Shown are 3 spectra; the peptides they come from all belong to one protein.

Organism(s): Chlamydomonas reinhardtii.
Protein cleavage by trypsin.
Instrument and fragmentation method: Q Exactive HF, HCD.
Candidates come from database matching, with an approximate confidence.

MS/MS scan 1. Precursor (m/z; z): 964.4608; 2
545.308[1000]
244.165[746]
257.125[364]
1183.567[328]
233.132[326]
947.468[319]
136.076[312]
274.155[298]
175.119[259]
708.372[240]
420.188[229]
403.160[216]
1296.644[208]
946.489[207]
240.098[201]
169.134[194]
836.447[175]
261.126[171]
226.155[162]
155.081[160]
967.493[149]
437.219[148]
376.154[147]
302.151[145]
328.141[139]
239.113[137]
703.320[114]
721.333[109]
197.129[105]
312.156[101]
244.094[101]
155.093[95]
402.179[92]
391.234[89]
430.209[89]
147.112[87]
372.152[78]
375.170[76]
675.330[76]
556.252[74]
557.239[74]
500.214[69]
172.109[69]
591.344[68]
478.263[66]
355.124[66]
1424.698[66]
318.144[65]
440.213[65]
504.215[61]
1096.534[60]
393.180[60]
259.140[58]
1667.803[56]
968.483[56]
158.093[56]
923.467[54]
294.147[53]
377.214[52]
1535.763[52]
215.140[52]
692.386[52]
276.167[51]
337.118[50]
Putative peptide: M[Oxidation]LDQQLSEMGSTLTTTR 99%
Fragment matches:
545.308[1000] <?>
244.165[746] <?>
257.125[364] <?>
1183.567[328] <y11>
233.132[326] <a2>
947.468[319] <?>
136.076[312] <?>
274.155[298] <?>
175.119[259] <y1>
708.372[240] <?>
420.188[229] <?>
403.160[216] <?>
1296.644[208] <y12>
946.489[207] <?>
240.098[201] <?>
169.134[194] <?>
836.447[175] <y8>
261.126[171] <b2>
226.155[162] <?>
155.081[160] <?>
967.493[149] <y9>
437.219[148] <?>
376.154[147] <b3>
302.151[145] <?>
328.141[139] <?>
239.113[137] <?>
703.320[114] <?>
721.333[109] <?>
197.129[105] <b2-CH4SO>
312.156[101] <b3-CH4SO>
244.094[101] <?>
155.093[95] <?>
402.179[92] <?>
391.234[89] <?>
430.209[89] <?>
147.112[87] <?>
372.152[78] <int DQQ>
375.170[76] <?>
675.330[76] <?>
556.252[74] <?>
557.239[74] <?>
500.214[69] <?>
172.109[69] <?>
591.344[68] <y5>
478.263[66] <y4>
355.124[66] <?>
1424.698[66] <y13>
318.144[65] <?>
440.213[65] <b4-CH4SO>
504.215[61] <b4>
1096.534[60] <y10>
393.180[60] <?>
259.140[58] <y2-NH3>
1667.803[56] <y15>
968.483[56] <?>
158.093[56] <y1-NH3>
923.467[54] <?>
294.147[53] <?>
377.214[52] <y3>
1535.763[52] <y14-NH3>
215.140[52] <?>
692.386[52] <y6>
276.167[51] <y2>
337.118[50] <?>

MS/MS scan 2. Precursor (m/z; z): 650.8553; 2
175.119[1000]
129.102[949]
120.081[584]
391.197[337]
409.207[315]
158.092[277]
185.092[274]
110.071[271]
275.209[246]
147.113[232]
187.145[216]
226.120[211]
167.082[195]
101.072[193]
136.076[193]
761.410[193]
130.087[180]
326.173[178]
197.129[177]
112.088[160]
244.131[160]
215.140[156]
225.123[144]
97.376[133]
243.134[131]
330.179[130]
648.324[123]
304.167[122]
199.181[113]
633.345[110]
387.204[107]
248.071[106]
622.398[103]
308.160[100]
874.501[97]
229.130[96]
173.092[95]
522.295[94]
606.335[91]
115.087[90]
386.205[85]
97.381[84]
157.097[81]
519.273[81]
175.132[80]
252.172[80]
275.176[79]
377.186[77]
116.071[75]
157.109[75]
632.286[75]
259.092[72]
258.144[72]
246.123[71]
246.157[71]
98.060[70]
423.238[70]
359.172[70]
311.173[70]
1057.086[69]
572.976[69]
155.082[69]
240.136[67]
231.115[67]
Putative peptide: [Gln->pyro-Glu]-QLTTIIEEDKK 99%
Fragment matches:
175.119[1000] <?>
129.102[949] <y1-H2O>
120.081[584] <?>
391.197[337] <?>
409.207[315] <b4-H2O>
158.092[277] <?>
185.092[274] <?>
110.071[271] <?>
275.209[246] <y2>
147.113[232] <y1>
187.145[216] <?>
226.120[211] <?>
167.082[195] <?>
101.072[193] <immonium Q>
136.076[193] <?>
761.410[193] <y6>
130.087[180] <y1-NH3>
326.173[178] <b3>
197.129[177] <a2>
112.088[160] <?>
244.131[160] <?>
215.140[156] <?>
225.123[144] <b2>
97.376[133] <?>
243.134[131] <?>
330.179[130] <?>
648.324[123] <y5>
304.167[122] <?>
199.181[113] <?>
633.345[110] <?>
387.204[107] <?>
248.071[106] <?>
622.398[103] <?>
308.160[100] <b3-H2O>
874.501[97] <y7>
229.130[96] <?>
173.092[95] <?>
522.295[94] <b5-H2O>
606.335[91] <?>
115.087[90] <?>
386.205[85] <?>
97.381[84] <?>
157.097[81] <?>
519.273[81] <y4>
175.132[80] <?>
252.172[80] <?>
275.176[79] <?>
377.186[77] <?>
116.071[75] <?>
157.109[75] <?>
632.286[75] <?>
259.092[72] <?>
258.144[72] <?>
246.123[71] <?>
246.157[71] <?>
98.060[70] <?>
423.238[70] <?>
359.172[70] <?>
311.173[70] <?>
1057.086[69] <?>
572.976[69] <?>
155.082[69] <?>
240.136[67] <?>
231.115[67] <?>

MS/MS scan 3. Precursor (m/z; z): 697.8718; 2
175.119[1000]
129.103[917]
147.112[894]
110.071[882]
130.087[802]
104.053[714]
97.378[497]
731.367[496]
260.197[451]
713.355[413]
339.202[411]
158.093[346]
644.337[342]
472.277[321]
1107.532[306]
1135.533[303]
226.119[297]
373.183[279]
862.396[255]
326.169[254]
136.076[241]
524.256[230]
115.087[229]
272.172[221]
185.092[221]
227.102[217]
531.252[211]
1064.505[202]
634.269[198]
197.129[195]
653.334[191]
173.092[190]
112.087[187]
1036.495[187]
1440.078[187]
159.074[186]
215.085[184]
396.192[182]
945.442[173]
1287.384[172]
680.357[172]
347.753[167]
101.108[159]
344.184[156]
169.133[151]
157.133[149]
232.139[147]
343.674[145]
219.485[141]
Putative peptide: RTDSALSMTTALK 99%
Fragment matches:
175.119[1000] <?>
129.103[917] <y1-H2O>
147.112[894] <y1>
110.071[882] <?>
130.087[802] <y1-NH3>
104.053[714] <immonium M>
97.378[497] <?>
731.367[496] <b7>
260.197[451] <y2>
713.355[413] <b7-H2O>
339.202[411] <?>
158.093[346] <?>
644.337[342] <b6>
472.277[321] <?>
1107.532[306] <?>
1135.533[303] <b11>
226.119[297] <?>
373.183[279] <b3>
862.396[255] <b8>
326.169[254] <?>
136.076[241] <?>
524.256[230] <?>
115.087[229] <?>
272.172[221] <?>
185.092[221] <?>
227.102[217] <?>
531.252[211] <b5>
1064.505[202] <b10>
634.269[198] <?>
197.129[195] <?>
653.334[191] <?>
173.092[190] <?>
112.087[187] <immonium R-NH3>
1036.495[187] <?>
1440.078[187] <?>
159.074[186] <?>
215.085[184] <?>
396.192[182] <?>
945.442[173] <b9-H2O>
1287.384[172] <?>
680.357[172] <?>
347.753[167] <?>
101.108[159] <immonium K>
344.184[156] <?>
169.133[151] <?>
157.133[149] <?>
232.139[147] <?>
343.674[145] <?>
219.485[141] <?>

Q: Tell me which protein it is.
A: Outer dynein arm protein 1 (ODA1, A8JF70).

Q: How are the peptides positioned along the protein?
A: MLDQQLSEMGSTLTTTR (96-112), QLTTIIEEDKK (229-239), RTDSALSMTTALK (395-407).

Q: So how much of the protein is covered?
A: The coverage comes to 41 of 552 residues, or 7%.